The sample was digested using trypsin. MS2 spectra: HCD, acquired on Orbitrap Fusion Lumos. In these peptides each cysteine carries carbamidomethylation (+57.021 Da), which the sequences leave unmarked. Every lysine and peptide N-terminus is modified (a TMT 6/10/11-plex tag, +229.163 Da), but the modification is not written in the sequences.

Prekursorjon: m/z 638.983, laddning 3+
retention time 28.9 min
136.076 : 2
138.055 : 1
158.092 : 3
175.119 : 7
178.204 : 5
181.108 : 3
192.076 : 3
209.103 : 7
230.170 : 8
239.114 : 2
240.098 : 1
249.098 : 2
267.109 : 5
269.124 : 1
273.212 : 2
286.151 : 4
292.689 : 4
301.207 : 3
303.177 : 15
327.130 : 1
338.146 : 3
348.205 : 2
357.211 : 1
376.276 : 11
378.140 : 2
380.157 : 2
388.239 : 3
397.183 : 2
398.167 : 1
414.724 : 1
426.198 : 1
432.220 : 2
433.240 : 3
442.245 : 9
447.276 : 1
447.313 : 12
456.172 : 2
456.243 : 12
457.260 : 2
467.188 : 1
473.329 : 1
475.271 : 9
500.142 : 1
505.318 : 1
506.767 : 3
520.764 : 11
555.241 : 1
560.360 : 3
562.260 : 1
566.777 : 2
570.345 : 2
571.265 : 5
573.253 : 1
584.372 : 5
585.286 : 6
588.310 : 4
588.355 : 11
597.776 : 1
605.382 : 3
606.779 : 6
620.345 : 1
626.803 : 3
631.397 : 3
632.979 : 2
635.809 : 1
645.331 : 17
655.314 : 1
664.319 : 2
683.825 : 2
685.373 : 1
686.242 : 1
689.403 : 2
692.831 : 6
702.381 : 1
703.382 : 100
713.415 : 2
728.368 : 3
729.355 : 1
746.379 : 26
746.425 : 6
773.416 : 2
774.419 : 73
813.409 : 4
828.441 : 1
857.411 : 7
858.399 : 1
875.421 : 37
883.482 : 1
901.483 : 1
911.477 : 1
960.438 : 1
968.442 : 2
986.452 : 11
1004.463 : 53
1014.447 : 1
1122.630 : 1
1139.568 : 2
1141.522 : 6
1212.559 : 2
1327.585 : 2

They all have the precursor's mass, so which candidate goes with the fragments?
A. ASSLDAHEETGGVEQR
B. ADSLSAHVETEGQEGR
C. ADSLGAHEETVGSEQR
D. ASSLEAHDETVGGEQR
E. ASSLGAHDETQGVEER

Answer: A

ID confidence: very strong, 99%
Peak assignments:
y1 175.119
y2 303.177
y3 432.220
y5 588.310
y6 645.331
y7 746.379
y8 875.421
y9 1004.463
y10 1141.522
y10²⁺ 571.265
y11 1212.559
y11²⁺ 606.779
y12 1327.585
b1 301.207
b2 388.239
b3 475.271
b4 588.355
b5 703.382
b6 774.419
b7 911.477
b7²⁺ 456.243
b8²⁺ 520.764
b9²⁺ 585.286
b10²⁺ 635.809
b11²⁺ 664.319
b12²⁺ 692.831
y1-NH3 158.092
y2-NH3 286.151
y7-H2O 728.368
y7-NH3 729.355
y8-H2O 857.411
y8-NH3 858.399
y9-H2O 986.452
y10-H2O²⁺ 562.260
y11-H2O²⁺ 597.776
b3-H2O 457.260
b4-H2O 570.345
b5-H2O 685.373
b10-H2O²⁺ 626.803
b11-H2O²⁺ 655.314
b12-H2O²⁺ 683.825
a1 273.212
a3 447.276
a4 560.360
a6 746.425
a7 883.482
p-H2O³⁺ 632.979
internal AH-CO 181.108
internal AH 209.103
internal HE-CO 239.114
internal HE-H2O 249.098
internal HE 267.109
internal AHE 338.146
internal AHEE 467.188
cleaved tag 230.170